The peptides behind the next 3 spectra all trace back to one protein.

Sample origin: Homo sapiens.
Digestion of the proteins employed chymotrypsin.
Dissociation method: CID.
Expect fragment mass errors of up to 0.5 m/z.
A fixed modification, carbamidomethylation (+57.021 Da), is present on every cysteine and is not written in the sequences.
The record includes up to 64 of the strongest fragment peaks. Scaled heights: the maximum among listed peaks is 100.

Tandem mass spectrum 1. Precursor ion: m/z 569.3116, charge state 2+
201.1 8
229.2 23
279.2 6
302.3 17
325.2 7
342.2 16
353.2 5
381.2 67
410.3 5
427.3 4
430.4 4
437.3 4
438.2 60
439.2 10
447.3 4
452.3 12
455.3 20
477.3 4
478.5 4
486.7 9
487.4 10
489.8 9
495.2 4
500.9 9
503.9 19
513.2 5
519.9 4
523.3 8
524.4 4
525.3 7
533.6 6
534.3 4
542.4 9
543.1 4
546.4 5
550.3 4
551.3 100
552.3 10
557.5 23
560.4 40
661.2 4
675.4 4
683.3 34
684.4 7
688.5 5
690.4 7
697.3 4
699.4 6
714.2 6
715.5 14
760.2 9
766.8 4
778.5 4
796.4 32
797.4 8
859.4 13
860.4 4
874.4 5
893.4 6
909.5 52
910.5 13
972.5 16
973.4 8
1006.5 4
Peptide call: VEILDEGHIL, probability 99%
Annotation:
* 201.1 = a_2
* 229.2 = b_2
* 342.2 = b_3
* 427.3 = a_4
* 437.3 = b_4-18
* 439.2 = y_4
* 455.3 = b_4
* 503.9 = b_9(2+)
* 519.9 = y_9(2+)
* 550.3 = y_5-18
* 560.4 = p-18(2+)
* 683.3 = y_6
* 684.4 = y_6 isotope
* 699.4 = b_6
* 778.5 = y_7-18
* 796.4 = y_7
* 797.4 = y_7 isotope
* 893.4 = b_8
* 909.5 = y_8
* 910.5 = y_8 isotope
* 1006.5 = b_9

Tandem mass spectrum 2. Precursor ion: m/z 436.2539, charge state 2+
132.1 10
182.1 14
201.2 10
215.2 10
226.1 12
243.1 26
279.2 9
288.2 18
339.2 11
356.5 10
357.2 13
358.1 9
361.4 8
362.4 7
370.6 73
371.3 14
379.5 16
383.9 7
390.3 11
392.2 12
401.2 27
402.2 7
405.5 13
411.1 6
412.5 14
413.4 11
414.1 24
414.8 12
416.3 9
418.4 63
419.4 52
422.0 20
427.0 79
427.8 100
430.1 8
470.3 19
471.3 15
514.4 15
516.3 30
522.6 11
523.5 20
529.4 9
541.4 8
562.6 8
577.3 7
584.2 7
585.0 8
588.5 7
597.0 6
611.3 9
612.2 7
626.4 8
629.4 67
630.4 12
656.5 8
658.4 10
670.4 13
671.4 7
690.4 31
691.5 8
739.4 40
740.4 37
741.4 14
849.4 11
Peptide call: NQDLIRL, probability 99%
Annotation:
* 132.1 = y_1
* 215.2 = a_2
* 226.1 = b_2-17
* 243.1 = b_2
* 288.2 = y_2
* 358.1 = b_3
* 401.2 = y_3
* 402.2 = y_3 isotope
* 427.0 = p-18(2+)
* 514.4 = y_4
* 584.2 = b_5
* 629.4 = y_5
* 630.4 = y_5 isotope

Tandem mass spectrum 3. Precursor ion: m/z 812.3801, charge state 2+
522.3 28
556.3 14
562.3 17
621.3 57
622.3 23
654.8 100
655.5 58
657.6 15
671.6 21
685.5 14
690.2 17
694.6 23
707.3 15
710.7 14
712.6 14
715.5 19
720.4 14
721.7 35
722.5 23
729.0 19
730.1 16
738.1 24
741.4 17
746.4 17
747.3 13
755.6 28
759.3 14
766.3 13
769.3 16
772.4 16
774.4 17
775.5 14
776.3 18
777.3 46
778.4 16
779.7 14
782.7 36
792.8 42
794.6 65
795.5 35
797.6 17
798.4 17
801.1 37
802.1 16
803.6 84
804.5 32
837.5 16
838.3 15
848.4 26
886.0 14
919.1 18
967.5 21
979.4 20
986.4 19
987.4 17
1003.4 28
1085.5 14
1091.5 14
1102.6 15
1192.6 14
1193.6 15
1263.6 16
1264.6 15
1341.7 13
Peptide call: TCVATNEAGVVERSM, probability 99%
Annotation:
* 522.3 = y_4
* 621.3 = y_5
* 622.3 = y_5 isotope
* 720.4 = y_6
* 759.3 = b_7-17
* 776.3 = b_7
* 777.3 = y_7
* 778.4 = y_7 isotope
* 803.6 = p-18(2+)
* 848.4 = y_8
* 986.4 = b_10-17
* 1003.4 = b_10
* 1085.5 = b_11-17
* 1091.5 = y_10
* 1102.6 = b_11
* 1192.6 = y_11
* 1263.6 = y_12
* 1264.6 = y_12 isotope

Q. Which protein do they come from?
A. Hemicentin-1 (HMCN1, Q96RW7).